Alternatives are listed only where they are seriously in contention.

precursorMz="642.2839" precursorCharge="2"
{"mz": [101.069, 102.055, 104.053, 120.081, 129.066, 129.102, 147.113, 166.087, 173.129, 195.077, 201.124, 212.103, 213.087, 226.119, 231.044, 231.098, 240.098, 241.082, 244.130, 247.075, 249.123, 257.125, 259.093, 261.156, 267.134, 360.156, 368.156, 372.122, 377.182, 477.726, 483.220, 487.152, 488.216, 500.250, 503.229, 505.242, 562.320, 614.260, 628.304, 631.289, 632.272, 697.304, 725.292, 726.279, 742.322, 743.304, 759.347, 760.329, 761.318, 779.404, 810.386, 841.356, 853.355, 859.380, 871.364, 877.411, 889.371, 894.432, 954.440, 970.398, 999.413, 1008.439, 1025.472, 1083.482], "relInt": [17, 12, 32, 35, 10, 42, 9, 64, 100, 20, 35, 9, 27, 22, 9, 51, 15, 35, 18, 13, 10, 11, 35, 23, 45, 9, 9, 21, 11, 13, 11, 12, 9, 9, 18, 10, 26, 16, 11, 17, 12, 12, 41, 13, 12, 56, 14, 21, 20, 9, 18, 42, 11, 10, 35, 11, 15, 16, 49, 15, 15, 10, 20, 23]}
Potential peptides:
- EEMDKQQQTF	confident
Modifications: none; Calculated mass: 1282.5500 Da; Precursor mass error: +2.6 ppm; Share of listed intensity explained: 46%; Backbone bonds with an ion: 7 of 9; Protein: Unconventional myosin-Vb (MYO5B, Q9ULV0); Species: Homo sapiens
Marked peaks: 166.087 y1, 743.304 b6-H2O, 231.098 a2, 267.134 y2, 259.093 b2, 871.364 b7-H2O, 120.081 Imm-F, 241.082 b2-H2O, 104.053 Imm-M, 372.122 b3-H2O, 761.318 b6, 1025.472 y8, 244.130 internal DK, 503.229 internal MDKQ, 894.432 y7, 999.413 b8-H2O, 889.371 b7, 247.075 internal MD, 487.152 b4-H2O, 102.055 a1, 377.182 y3-H2O, 257.125 internal QQ, 877.411 y7-NH3, 249.123 y2-H2O, 505.242 y4-H2O, 1008.439 y8-NH3, 779.404 y6, 500.250 internal DKQQ

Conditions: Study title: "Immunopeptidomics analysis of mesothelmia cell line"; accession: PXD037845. This one is from Homo sapiens. The peptides went into the measurement without being digested by a protease. Recorded on Orbitrap Fusion.